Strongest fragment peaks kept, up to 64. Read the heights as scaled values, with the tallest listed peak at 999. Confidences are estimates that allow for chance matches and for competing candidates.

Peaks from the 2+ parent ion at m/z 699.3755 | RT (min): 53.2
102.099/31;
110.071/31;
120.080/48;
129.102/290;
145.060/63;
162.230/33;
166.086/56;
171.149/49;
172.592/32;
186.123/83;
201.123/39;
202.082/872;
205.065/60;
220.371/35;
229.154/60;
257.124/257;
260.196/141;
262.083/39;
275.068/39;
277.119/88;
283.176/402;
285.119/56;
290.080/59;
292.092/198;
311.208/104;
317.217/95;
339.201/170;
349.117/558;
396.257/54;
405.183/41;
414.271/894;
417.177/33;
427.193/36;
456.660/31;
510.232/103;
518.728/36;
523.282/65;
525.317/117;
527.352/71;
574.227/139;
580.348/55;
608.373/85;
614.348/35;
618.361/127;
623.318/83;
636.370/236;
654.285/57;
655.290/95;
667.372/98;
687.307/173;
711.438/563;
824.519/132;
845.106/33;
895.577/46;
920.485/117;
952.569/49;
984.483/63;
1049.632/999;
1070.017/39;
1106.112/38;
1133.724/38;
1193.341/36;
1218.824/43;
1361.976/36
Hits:
* SGGM(ox)PGALPSLPGKI - 0.99
PTMs: oxidation on M4
Precursor mass error: -1.4 ppm
Cleavages seen: 10 of 14
From protein: Mitochondrial import receptor subunit TOM22 homolog (TOMM22, Q9NS69)
Location: 128-142
Organism: Homo sapiens
Measured neutral mass: 1396.736 Da
Peak identities: b2 145.06 | internal GK 186.12 | internal SL 201.12 | b3 202.08 | internal GM(ox) 205.07 | y2 260.20 | internal GGM(ox) 262.08 | internal PGK 283.18 | b4-CH4SO 285.12 | y3 317.22 | internal PGAL 339.20 | b4 349.12 | y4-H2O 396.26 | y4 414.27 | b7-CH4SO 510.23 | internal PGALPS 523.28 | y11^2 525.32 | y5 527.35 | b7 574.23 | internal PSLPGK 580.35 | parent-CH4SO^2 667.37 | b8 687.31 | y7 711.44 | y8 824.52 | b11-CH4SO 920.49 | y10 952.57 | b11 984.48 | y11 1049.63

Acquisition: The specimen is from Homo sapiens. Fragmentation = HCD.